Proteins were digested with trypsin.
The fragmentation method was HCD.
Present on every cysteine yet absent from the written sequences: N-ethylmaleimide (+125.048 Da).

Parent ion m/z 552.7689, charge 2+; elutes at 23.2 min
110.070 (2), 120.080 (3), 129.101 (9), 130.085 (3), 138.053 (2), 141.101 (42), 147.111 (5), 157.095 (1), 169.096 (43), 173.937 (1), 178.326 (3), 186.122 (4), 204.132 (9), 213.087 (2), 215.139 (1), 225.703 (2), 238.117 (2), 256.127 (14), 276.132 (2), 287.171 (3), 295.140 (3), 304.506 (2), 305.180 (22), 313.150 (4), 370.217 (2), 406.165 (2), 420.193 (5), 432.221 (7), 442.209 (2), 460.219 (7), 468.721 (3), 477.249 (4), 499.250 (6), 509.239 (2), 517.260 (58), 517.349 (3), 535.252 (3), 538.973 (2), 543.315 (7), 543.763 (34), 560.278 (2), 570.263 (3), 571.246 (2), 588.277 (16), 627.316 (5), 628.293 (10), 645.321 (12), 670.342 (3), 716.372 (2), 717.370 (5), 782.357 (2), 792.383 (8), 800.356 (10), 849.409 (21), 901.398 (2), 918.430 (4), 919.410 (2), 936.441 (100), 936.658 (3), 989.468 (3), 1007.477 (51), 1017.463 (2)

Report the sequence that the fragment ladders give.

Precursor at m/z 552.7689 and 2+, hence neutral mass 1103.523 Da.

y series, reading in from the C-terminus, initial value water plus a proton (19.018):
y1 147.111: +128.093 = K
y2 204.132: +57.021 = G
y3 305.180: +101.048 = T
y5 517.260: +212.080 = a gap that fits D + P (order open)
y6 645.321: +128.061 = Q
y7 792.383: +147.062 = F
y8 849.409: +57.026 = G
y9 936.441: +87.032 = S
y10 1007.477: +71.036 = A
Whole peptide (MH+) minus the last y ion: 97.05 = P

From the N-terminus, the b series, with one proton (1.007) as its origin:
b2 169.096: +168.089 = a gap that fits A + P (order open)
b3 256.127: +87.031 = S
b4 313.150: +57.023 = G
b5 460.219: +147.069 = F
b6 588.277: +128.058 = Q
b8 800.356: +212.079 = a gap that fits D + P (order open)
b9 901.398: +101.042 = T
Spacing between the final b ion and MH+ minus water: 185.12 = a gap that fits G + K (order open)

Partial sequence: PASGFQ[212.079]TGK.

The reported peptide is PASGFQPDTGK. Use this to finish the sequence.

212.079: PD, 212.080 by calculation
Its calculated mass is 1103.525 Da, and the precursor gives 1103.523.

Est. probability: 0.99
Fragment annotation: 120.080: Imm-F | 129.101: y1-H2O | 130.085: y1-NH3 | 141.101: a2 | 147.111: y1 | 169.096: b2 | 186.122: y2-H2O | 204.132: y2 | 213.087: int PD | 238.117: b3-H2O | 256.127: b3 | 276.132: int FQ | 287.171: y3-H2O | 295.140: b4-H2O | 305.180: y3 | 313.150: b4 | 432.221: a5 | 442.209: b5-H2O | 460.219: b5 | 468.721: y9++ | 499.250: y5-H2O | 517.260: y5 | 543.763: p-H2O++ | 560.278: a6 | 570.263: b6-H2O | 571.246: b6-NH3 | 588.277: b6 | 627.316: y6-H2O | 628.293: y6-NH3 | 645.321: y6 | 782.357: b8-H2O | 792.383: y7 | 800.356: b8 | 849.409: y8 | 901.398: b9 | 918.430: y9-H2O | 919.410: y9-NH3 | 936.441: y9 | 989.468: y10-H2O | 1007.477: y10